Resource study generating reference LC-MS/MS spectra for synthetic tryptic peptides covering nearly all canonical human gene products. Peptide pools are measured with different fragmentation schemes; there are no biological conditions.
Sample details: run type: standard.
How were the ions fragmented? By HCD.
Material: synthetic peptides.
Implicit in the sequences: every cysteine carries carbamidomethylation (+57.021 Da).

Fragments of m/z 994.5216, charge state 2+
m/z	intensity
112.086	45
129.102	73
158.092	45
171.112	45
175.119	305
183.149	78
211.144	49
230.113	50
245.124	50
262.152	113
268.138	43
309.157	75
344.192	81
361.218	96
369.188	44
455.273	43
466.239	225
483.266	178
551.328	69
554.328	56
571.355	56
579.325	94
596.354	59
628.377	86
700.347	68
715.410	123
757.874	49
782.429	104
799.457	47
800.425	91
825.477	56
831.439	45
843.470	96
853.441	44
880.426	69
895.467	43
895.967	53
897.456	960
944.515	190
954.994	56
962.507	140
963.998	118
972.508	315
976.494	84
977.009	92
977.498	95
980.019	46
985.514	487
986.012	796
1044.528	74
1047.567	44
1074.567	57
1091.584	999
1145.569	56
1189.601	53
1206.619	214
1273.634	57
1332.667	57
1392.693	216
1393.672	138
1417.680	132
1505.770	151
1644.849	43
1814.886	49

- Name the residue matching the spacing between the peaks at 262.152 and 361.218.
  The observed gap, 99.066, agrees with the residue mass of valine (V), 99.068.

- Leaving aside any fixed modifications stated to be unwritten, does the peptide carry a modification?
  Modifications to report: none.

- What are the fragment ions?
  175.119 (y1 +R), 262.152 (y2 +S), 361.218 (y3 +V), 571.355 (y5 +PI), 628.377 (y6 +G), 715.410 (y7 +S), 843.470 (y8 +Q), 944.515 (y9 +T), 1091.584 (y10 +F), 1206.619 (y11 +D), 1392.693 (y12 +W), 1505.770 (y13 +L), 831.439 (y14++ +R), 895.467 (y15++ +Q), 483.266 (b4), 596.354 (b5 +L), 782.429 (b6 +W), 897.456 (b7 +D), 1044.528 (b8 +F), 1145.569 (b9 +T), 1273.634 (b10 +Q), 1417.680 (b12 +SG), 757.874 (b13++ +P), 158.092 (y1-NH3), 245.124 (y2-NH3), 344.192 (y3-NH3), 554.328 (y5-NH3), 1074.567 (y10-NH3), 1644.849 (y14-NH3), 309.157 (b3-H2O), 466.239 (b4-NH3), 579.325 (b5-NH3), 880.426 (b7-NH3), 700.347 (b12-H2O++), 171.112 (a2), 455.273 (a4), 985.514 (p-H2O++), 986.012 (p-NH3++), 183.149 (internal PI-CO), 211.144 (internal PI), 230.113 (internal TQ), 112.086 (Imm-R-NH3), 895.967 (y15++ isotope)

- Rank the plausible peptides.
  PTQRLWDFTQSGPIVSR
ID confidence: very strong, 99%

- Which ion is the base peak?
  The annotation at m/z 1091.584 is y10, which stands for the last 10 residues (FTQSGPIVSR), charge 1+.